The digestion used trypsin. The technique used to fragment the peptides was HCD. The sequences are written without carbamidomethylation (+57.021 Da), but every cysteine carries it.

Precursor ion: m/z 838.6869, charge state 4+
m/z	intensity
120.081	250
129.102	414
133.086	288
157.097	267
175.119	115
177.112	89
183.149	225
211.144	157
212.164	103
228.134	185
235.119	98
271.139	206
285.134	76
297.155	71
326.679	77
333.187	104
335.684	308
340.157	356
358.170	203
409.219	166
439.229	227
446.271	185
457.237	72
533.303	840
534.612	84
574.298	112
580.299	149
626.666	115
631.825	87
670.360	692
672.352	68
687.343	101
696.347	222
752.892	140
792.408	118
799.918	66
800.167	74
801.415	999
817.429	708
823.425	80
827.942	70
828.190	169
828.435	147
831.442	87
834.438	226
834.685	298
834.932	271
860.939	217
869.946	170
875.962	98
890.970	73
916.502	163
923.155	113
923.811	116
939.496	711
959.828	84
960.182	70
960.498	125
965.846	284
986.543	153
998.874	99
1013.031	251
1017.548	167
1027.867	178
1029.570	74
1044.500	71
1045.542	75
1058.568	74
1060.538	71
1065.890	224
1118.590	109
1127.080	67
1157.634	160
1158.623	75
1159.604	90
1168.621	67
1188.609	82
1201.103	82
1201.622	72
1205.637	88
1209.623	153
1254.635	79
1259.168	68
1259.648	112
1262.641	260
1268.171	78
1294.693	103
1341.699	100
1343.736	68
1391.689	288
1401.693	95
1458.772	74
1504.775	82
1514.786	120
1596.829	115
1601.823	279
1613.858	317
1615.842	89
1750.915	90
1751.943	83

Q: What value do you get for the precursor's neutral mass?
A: With 1.00728 as the proton mass, (m/z − 1.00728) × 4 = 3350.718 Da.

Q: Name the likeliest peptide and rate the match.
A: (carb)-LNSVQSSERPLFLVHPIEGSTTVFHSLASR
ID confidence: 99%

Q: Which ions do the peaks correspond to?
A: imm F (120.081), a1 (129.102), b1 (157.097), y1 (175.119), internal-PL-CO (183.149), internal-PL (211.144), internal-VQ (228.134), internal-HP (235.119), b2 (271.139), internal-FH (285.134), y6-H2O²⁺ (326.679), y3 (333.187), y6²⁺ (335.684), b3-H2O (340.157), b3 (358.170), y7²⁺ (409.219), b4-H2O (439.229), y4 (446.271), b4 (457.237), y5 (533.303), y15³⁺ (534.612), y16³⁺ (580.299), y12²⁺ (631.825), y6 (670.360), y13-H2O²⁺ (687.343), y13²⁺ (696.347), y14²⁺ (752.892), y15-H2O²⁺ (792.408), y15²⁺ (801.415), y7 (817.429), precursor-NH3⁴⁺ (834.438), precursor-NH3⁴⁺ M+1 (834.685), precursor-NH3⁴⁺ M+2 (834.932), y16-H2O²⁺ (860.939), y16²⁺ (869.946), b15²⁺ (875.962), y8 (916.502), y25³⁺ (923.155), y26³⁺ (965.846), y27³⁺ (998.874), y9 (1017.548), y28³⁺ (1027.867), b9 (1044.500), b18²⁺ (1045.542), y29³⁺ (1065.890), y10 (1118.590), b21-NH3²⁺ (1159.604), y11-NH3 (1188.609), y11 (1205.637), b22-H2O²⁺ (1209.623), b11 (1254.635), b23-H2O²⁺ (1259.168), b23-NH3²⁺ (1259.648), y12 (1262.641), b23²⁺ (1268.171), b24²⁺ (1341.699), y13 (1391.689), b12 (1401.693), y14 (1504.775), b13 (1514.786), b14-NH3 (1596.829), y15 (1601.823), b14 (1613.858), b15 (1750.915)